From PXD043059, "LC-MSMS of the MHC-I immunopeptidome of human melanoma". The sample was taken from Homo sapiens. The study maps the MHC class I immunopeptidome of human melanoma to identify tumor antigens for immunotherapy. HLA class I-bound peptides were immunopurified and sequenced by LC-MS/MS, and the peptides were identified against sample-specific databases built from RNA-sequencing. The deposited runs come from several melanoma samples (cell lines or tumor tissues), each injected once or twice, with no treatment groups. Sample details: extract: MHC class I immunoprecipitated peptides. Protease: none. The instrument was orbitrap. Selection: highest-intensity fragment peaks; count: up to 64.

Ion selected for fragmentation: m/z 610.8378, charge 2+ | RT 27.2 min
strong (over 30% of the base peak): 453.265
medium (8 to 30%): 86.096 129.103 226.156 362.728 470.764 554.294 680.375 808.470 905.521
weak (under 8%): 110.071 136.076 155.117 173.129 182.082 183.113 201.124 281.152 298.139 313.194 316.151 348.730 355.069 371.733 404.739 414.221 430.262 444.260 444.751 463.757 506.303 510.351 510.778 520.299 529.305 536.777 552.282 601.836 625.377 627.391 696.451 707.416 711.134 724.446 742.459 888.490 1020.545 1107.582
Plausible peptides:
  LSDPKKRDVY	near certain
Chemical formula: C54H89N15O17 | Backbone bonds with an ion: 8 of 9 | Species: Homo sapiens
Marked peaks:
86.10: immonium L/I
136.08: immonium Y
173.13: a2
182.08: y1
183.11: b2-H2O
201.12: b2
226.16: int. PK
281.15: y2
298.14: b3-H2O
316.15: b3
404.74: y6(2+)
444.26: y7-H2O(2+)
444.75: y7-NH3(2+)
453.27: y7(2+)
470.76: b8(2+)
510.35: int. PKKR
510.78: y8(2+)
520.30: b9(2+)
552.28: y4
554.29: y9(2+)
601.84: prec-H2O(2+)
625.38: int. PKKRD
680.38: y5
724.45: int. PKKRDV
808.47: y6
888.49: y7-NH3
905.52: y7
1020.55: y8
1107.58: y9